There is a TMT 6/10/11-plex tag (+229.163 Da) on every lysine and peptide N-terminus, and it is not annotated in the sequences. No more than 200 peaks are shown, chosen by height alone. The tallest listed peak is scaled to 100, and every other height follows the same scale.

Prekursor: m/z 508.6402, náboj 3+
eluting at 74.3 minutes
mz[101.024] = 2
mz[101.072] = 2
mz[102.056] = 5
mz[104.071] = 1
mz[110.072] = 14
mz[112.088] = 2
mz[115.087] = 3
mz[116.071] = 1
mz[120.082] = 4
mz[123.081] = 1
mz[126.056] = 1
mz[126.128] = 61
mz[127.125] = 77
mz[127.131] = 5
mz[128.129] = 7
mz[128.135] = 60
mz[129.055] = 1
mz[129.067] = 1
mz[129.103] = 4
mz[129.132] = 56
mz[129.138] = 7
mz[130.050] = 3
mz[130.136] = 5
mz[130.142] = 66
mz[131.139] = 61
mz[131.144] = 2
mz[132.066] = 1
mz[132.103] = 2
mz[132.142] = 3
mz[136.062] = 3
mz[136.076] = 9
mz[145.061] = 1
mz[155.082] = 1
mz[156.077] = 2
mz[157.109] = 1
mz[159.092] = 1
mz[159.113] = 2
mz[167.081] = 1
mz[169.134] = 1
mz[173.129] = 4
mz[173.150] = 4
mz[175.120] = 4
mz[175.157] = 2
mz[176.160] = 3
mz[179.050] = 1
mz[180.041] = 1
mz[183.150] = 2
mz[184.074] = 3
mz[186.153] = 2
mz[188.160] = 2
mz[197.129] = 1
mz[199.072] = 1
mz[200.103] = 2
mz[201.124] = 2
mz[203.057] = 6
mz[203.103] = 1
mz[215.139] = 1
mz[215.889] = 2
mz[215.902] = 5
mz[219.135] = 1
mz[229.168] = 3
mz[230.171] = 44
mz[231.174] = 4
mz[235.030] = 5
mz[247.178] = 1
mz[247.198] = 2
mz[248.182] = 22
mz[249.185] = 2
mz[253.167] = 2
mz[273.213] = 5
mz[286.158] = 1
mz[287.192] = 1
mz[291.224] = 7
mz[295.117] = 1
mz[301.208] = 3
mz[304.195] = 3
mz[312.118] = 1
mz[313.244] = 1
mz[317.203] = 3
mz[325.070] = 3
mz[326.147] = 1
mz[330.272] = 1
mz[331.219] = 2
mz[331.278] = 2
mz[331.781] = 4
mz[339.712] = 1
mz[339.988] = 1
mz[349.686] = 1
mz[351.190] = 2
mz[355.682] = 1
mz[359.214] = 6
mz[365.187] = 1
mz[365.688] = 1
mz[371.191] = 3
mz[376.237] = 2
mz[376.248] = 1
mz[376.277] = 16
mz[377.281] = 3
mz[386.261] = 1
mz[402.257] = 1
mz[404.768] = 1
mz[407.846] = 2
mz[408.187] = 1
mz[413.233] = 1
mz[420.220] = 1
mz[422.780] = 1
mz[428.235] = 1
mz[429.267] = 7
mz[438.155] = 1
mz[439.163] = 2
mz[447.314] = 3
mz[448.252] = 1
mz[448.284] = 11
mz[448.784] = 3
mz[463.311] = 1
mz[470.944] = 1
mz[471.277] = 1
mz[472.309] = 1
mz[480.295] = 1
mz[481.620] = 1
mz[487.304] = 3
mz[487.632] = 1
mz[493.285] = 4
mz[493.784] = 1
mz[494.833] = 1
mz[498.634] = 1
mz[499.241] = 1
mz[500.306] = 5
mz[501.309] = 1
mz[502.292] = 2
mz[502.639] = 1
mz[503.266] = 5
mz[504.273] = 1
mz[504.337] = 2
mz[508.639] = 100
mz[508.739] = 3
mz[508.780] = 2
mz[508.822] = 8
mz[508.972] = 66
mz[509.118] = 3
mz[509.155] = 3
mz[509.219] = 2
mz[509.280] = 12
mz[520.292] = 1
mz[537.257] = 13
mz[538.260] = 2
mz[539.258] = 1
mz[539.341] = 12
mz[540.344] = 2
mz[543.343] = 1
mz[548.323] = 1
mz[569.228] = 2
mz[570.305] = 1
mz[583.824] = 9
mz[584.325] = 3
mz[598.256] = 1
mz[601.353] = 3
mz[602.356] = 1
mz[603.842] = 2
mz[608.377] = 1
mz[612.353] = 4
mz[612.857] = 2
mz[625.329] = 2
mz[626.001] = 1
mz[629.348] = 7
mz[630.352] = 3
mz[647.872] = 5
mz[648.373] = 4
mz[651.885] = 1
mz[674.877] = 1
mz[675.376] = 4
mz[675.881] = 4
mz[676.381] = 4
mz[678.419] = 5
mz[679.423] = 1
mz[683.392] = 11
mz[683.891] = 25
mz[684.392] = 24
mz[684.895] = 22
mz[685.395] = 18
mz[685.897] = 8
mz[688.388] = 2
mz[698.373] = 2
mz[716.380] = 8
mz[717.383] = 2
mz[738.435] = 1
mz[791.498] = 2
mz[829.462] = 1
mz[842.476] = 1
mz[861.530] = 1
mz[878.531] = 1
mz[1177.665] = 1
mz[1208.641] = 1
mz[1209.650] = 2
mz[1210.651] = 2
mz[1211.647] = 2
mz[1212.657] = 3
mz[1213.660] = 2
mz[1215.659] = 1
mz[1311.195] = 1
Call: AQAESLRYK
Confidence: 0.99
Molecular formula: C62[13C]8H116N16[15N]2O19
Calculated monoisotopic mass: 1522.8873 Da
Error: +7.5 ppm
Matched intensity: 57%
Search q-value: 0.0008
From protein: Small ribosomal subunit protein uS3 (RPS3, P23396)
Order not fixed by the main ion series: none
Peak annotations: 101.072: imm Q, 102.056: imm E, 112.088: imm R-NH3, 126.128: reporter ion, 127.125: reporter ion, 127.131: reporter ion, 128.129: reporter ion, 128.135: reporter ion, 129.132: reporter ion, 129.138: reporter ion, 130.136: reporter ion, 130.142: reporter ion, 131.139: reporter ion, 131.144: reporter ion, 136.076: imm Y, 230.171: tag ion, 231.174: tag ion isotope, 273.213: a(1), 301.208: b(1), 339.712: y(3)-NH3²⁺, 376.277: y(1), 377.281: y(1) isotope, 404.768: y(4)²⁺, 429.267: b(2), 448.284: y(5)²⁺, 448.784: y(5)²⁺ isotope, 472.309: a(3), 493.285: b(7)²⁺, 493.784: b(7)²⁺ isotope, 500.306: b(3), 501.309: b(3) isotope, 502.639: precursor-H2O³⁺, 508.639: precursor³⁺, 520.292: internal SLRY, 539.341: y(2), 540.344: y(2) isotope, 548.323: y(7)²⁺, 601.353: a(4), 602.356: a(4) isotope, 603.842: y(8)-NH3²⁺, 612.353: y(8)²⁺, 612.857: y(8)²⁺ isotope, 629.348: b(4), 630.352: b(4) isotope, 678.419: y(3)-NH3, 679.423: y(3)-NH3 isotope, 688.388: a(5), 698.373: b(5)-H2O, 716.380: b(5), 717.383: b(5) isotope, 791.498: y(4)-NH3, 829.462: b(6), 878.531: y(5)-NH3

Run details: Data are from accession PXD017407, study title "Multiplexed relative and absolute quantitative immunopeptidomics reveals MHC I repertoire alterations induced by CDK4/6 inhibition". Species sampled: Homo sapiens. The study develops a quantitative immunopeptidomics platform that uses heavy isotope-coded peptide MHC standards and TMT multiplexing to measure MHC class I peptide repertoire changes. Melanoma cell lines were treated with the CDK4/6 inhibitor palbociclib (1 or 10 µM, 72 h) or DMSO, with three biological replicates per condition pooled into TMT 6-plex runs; interferon-gamma stimulation was also profiled. The sample: strain: SK-MEL-28; material: cultured cells; extract: MHC class I immunoprecipitated peptides. The digestion used trypsin. Instrument: Q Exactive HF, HCD.